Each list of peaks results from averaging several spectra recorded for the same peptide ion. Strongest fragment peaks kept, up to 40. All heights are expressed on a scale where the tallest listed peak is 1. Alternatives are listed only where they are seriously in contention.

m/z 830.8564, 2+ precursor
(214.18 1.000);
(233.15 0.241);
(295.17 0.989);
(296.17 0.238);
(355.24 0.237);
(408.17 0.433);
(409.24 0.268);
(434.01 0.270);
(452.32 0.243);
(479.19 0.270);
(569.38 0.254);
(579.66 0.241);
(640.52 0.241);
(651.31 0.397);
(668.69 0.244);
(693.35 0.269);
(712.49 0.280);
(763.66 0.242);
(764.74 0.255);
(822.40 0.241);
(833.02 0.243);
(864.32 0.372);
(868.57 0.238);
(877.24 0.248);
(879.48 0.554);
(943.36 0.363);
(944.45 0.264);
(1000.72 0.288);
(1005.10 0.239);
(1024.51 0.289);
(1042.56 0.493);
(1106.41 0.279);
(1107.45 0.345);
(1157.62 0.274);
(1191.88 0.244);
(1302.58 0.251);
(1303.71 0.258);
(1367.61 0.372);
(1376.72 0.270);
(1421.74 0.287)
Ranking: {"FM(ox)LFYGMSSESAM(ox)K": "firm, 98%"}
PTMs: oxidation on M2 and oxidation on M13; Formula: C73H109N15O23S3; Intensity explained: 23%; Cleavages seen: 6 of 13; Source protein: GMP reductase (guaC, P60560); Residues: 263-276; Organism: Escherichia coli
What each peak is:
(214.18 1.000) unassigned;
(233.15 0.241) unassigned;
(295.17 0.989) b2;
(296.17 0.238) unassigned;
(355.24 0.237) unassigned;
(408.17 0.433) b3;
(409.24 0.268) unassigned;
(434.01 0.270) unassigned;
(452.32 0.243) y4;
(479.19 0.270) unassigned;
(569.38 0.254) unassigned;
(579.66 0.241) unassigned;
(640.52 0.241) unassigned;
(651.31 0.397) unassigned;
(668.69 0.244) unassigned;
(693.35 0.269) unassigned;
(712.49 0.280) unassigned;
(763.66 0.242) unassigned;
(764.74 0.255) unassigned;
(822.40 0.241) unassigned;
(833.02 0.243) unassigned;
(864.32 0.372) unassigned;
(868.57 0.238) unassigned;
(877.24 0.248) unassigned;
(879.48 0.554) unassigned;
(943.36 0.363) y9;
(944.45 0.264) y9 isotope;
(1000.72 0.288) unassigned;
(1005.10 0.239) unassigned;
(1024.51 0.289) unassigned;
(1042.56 0.493) unassigned;
(1106.41 0.279) y10;
(1107.45 0.345) unassigned;
(1157.62 0.274) unassigned;
(1191.88 0.244) unassigned;
(1302.58 0.251) unassigned;
(1303.71 0.258) unassigned;
(1367.61 0.372) b12;
(1376.72 0.270) unassigned;
(1421.74 0.287) unassigned

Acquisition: Sample source (organism): Escherichia coli. Spectra were acquired by HCD fragmentation. Fragment tolerance: 0.5 m/z.